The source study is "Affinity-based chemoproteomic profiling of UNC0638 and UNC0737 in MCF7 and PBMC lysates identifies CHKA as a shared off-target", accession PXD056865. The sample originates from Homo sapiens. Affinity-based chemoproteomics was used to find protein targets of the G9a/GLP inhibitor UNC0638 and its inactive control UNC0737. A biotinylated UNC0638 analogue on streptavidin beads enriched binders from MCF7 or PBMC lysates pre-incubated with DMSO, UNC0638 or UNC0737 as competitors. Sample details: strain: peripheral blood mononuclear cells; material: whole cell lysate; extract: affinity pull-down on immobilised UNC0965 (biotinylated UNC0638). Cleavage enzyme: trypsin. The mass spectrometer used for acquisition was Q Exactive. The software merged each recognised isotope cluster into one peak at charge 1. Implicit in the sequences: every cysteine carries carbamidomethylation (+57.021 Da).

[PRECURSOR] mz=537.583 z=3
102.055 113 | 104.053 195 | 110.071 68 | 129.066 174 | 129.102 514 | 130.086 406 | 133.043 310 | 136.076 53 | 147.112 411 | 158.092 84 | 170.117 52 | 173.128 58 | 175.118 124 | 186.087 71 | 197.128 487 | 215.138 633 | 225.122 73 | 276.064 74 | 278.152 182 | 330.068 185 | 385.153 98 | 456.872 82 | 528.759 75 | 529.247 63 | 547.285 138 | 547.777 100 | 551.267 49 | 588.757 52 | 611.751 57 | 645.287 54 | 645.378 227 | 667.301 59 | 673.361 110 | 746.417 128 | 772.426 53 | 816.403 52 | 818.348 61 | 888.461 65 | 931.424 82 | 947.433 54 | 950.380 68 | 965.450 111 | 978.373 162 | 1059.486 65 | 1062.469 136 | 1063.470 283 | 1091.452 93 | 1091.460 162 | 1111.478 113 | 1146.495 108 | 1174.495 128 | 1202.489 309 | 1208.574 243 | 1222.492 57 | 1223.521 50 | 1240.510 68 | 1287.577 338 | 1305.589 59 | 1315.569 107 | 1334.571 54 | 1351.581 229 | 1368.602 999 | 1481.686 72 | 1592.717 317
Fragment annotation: y1 = 147.11 | y2 = 278.15 | y4 = 551.27 | y7 = 965.45 | y9 = 1208.57 | y10 = 1368.60 | y10^3 = 456.87 | y11 = 1481.69 | b7 = 931.42 | b10^2 = 667.30 | y1-H2O = 129.10 | y1-NH3 = 130.09 | y7-H2O = 947.43 | y10-NH3 = 1351.58 | b2-H2O = 225.12 | b3-H2O = 385.15 | b9-H2O = 1202.49 | b10-H2O = 1315.57 | a1 = 102.06 | a2 = 215.14 | internal CD = 276.06 | immonium M = 104.05 | immonium C(cam) = 133.04
First choice: EICDKERECLMK (prob. 99%)
Molecular formula: C64H111N19O23S3
Calculated mass: 1609.7262 Da
Share of listed intensity explained: 53%
Cleavages seen: 8 of 11
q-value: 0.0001
Protein: Serine/threonine-protein kinase 10 (STK10, O94804)
Position in protein: 720-731
Organism: Homo sapiens
Precursor neutral mass: 1609.727 Da
Stretches of unproven order: D4-K5, E6-R7, C9-L10